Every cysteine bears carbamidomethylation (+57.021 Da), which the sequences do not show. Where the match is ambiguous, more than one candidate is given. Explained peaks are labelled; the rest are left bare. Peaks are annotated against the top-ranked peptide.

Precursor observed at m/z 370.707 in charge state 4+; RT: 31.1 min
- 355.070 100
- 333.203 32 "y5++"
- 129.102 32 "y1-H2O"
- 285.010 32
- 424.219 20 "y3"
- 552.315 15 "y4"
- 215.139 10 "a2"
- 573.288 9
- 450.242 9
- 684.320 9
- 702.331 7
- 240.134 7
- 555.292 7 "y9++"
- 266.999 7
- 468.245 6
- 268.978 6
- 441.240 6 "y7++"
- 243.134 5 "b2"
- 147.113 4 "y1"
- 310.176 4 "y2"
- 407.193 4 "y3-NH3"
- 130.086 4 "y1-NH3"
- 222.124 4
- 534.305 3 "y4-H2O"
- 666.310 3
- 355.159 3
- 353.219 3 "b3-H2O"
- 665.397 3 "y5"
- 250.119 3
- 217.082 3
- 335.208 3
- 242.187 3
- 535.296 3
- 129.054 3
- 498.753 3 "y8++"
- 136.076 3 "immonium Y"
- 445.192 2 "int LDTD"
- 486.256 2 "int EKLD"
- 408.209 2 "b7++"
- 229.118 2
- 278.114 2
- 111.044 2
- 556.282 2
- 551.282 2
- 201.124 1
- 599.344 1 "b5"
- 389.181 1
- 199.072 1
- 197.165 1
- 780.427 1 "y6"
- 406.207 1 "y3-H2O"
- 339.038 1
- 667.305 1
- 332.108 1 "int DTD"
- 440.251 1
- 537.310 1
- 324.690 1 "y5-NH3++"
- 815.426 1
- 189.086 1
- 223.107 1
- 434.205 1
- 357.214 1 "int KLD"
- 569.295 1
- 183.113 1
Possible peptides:
1. LEKLDTDLKNYK, firm
Modifications: none | Elemental formula: C66H110N16O22 | Calculated mass: 1478.7981 Da | Share of listed intensity explained: 41% | Bonds covered: 10 of 11 | Protein: COP9 signalosome complex subunit 1 (GPS1, Q13098) | Protein positions: 142-153 | Species: Homo sapiens | Order not shown by the fragments: L1-E2

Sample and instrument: The biological source of the sample is Homo sapiens. Protease: trypsin. Ions fragmented via HCD.